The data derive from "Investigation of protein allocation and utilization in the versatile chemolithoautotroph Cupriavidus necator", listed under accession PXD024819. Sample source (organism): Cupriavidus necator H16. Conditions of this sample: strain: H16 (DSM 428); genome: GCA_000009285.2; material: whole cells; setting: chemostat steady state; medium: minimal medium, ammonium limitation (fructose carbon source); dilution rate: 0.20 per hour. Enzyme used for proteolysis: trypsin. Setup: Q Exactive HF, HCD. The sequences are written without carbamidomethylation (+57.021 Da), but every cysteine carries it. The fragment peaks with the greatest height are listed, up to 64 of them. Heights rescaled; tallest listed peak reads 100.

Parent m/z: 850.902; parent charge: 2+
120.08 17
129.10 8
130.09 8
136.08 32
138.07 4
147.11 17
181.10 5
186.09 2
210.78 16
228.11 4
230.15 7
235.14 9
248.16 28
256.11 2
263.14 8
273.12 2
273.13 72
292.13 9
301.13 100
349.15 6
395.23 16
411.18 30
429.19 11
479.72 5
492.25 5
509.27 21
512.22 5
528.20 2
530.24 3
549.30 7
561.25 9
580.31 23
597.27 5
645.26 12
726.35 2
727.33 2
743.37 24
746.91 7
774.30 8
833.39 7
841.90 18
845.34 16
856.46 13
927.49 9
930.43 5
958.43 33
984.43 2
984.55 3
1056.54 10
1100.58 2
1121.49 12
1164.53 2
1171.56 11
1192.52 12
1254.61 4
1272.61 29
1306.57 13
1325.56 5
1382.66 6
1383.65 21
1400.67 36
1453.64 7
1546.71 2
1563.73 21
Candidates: {"HYQTDEALYANFTK": 0.99}
Intensity explained: 89%
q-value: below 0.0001
Neutral mass: 1699.789 Da
Residues whose order the peaks leave open: none
Fragment assignments: b2 = 301.13, a2 = 273.13, y12 = 1400.67, b8 = 958.43, immonium Y = 136.08, b3-H2O = 411.18, y11 = 1272.61, y2 = 248.16, y6 = 743.37, y5 = 580.31, y12-NH3 = 1383.65, y13 = 1563.73, y4 = 509.27, parent-H2O++ = 841.90, immonium F = 120.08, y1 = 147.11, y3 = 395.23, b7 = 845.34, y7 = 856.46, b11 = 1306.57, b5 = 645.26, b9 = 1121.49, b10 = 1192.52, y10 = 1171.56, b3 = 429.19, y9 = 1056.54, y8 = 927.49, int YQ = 292.13, b9++ = 561.25, y1-H2O = 129.10, b6 = 774.30, y1-NH3 = 130.09, b12 = 1453.64, y2-H2O = 230.15, y12-H2O = 1382.66, int YAN = 349.15, y4-NH3 = 492.25, b8++ = 479.72, a8 = 930.43, b4-H2O = 512.22, y11-H2O = 1254.61, b4 = 530.24, y6-NH3 = 726.35, b12++ = 727.33, int AN = 186.09, y13-NH3 = 1546.71, a10 = 1164.53